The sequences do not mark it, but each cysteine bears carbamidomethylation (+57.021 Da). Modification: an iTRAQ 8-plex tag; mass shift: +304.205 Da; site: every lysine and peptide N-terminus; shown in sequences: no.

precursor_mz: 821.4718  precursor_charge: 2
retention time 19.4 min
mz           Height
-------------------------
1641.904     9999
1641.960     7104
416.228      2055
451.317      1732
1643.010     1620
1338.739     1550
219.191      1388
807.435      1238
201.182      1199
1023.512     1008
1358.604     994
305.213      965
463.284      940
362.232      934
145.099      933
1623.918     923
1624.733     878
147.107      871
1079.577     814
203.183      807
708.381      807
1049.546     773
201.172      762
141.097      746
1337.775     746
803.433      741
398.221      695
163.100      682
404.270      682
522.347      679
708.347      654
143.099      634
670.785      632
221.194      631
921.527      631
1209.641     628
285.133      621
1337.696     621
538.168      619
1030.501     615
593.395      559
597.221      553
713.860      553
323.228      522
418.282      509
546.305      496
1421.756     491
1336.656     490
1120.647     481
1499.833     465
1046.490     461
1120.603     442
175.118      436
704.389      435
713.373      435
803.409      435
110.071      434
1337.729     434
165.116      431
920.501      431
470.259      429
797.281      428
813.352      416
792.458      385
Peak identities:
y(1) +K	451.317
y(2) +A	522.347
y(3) +A	593.395
b(1) +G	362.232
b(2) +T	463.284
b(5) +MNV	807.435
b(6) +L	920.501
b(7) +E	1049.546
b(8) +A	1120.603
whole tag	305.213
Possible peptides:
  GTMNVLEAAK | 90%
PTMs: only the fixed ones
Elemental formula: C57[13C]14H124N18[15N]2O21S
Theoretical neutral mass: 1640.9381 Da
Mass error: -5.5 ppm
Explained intensity: 14%
Cleavages seen: 7 of 9
Observed mass: 1640.929 Da
Order taken from the database: M3-V5

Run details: The sample under study is from Arachis hypogaea. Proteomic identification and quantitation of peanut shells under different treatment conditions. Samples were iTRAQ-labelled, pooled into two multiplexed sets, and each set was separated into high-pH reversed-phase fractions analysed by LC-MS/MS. Proteins were subjected to digestion with trypsin. Recorded on TripleTOF 5600.